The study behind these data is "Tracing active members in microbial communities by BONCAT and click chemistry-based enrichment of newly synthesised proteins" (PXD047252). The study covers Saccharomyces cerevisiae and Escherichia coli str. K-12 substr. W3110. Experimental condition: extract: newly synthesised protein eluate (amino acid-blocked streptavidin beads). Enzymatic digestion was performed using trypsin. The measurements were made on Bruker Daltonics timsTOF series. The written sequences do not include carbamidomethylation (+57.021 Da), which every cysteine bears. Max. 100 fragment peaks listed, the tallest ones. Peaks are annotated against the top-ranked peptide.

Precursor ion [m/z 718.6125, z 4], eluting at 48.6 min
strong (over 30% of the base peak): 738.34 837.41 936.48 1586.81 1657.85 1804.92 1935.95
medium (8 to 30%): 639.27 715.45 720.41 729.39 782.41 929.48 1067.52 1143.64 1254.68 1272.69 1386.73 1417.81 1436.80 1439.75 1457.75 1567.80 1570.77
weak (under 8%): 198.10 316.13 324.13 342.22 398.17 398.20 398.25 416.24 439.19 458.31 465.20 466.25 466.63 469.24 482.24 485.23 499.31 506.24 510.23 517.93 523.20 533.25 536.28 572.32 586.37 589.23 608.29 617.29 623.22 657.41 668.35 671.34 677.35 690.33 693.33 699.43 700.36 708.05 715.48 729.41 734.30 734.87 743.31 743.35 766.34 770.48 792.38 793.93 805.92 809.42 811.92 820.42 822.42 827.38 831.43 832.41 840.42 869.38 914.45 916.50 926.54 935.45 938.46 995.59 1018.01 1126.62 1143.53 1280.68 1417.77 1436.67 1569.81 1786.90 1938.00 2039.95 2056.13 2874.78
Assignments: 715.45 [y6]; 1143.64 [y10]; 572.32 [y10²⁺]; 1272.69 [y11]; 1386.73 [y12]; 1457.75 [y13]; 729.39 [y13²⁺]; 1586.81 [y14]; 1657.85 [y15]; 1804.92 [y16]; 1935.95 [y17]; 1018.01 [y18²⁺]; 439.19 [b4]; 510.23 [b5]; 738.34 [b7]; 837.41 [b8]; 936.48 [b9]; 1067.52 [b10]; 743.35 [b14²⁺]; 926.54 [y8-NH3]; 1126.62 [y10-NH3]; 1254.68 [y11-H2O]; 1439.75 [y13-H2O]; 820.42 [y15-H2O²⁺]; 1786.90 [y16-H2O]; 809.42 [a8]; 324.13 [int. DHA]
Peptide call: VSDHALDVVMFAEANEAELDSILARR
Reliability: 99%
Modifications: none | Monoisotopic mass: 2870.4233 Da | Precursor error: -0.8 ppm | Explained intensity: 68% | Bonds covered: 13 of 25 | Measured neutral mass: 2870.421 Da | Residues whose order the peaks leave open: V1-H4, L6-D7, A17-D20, S21-R26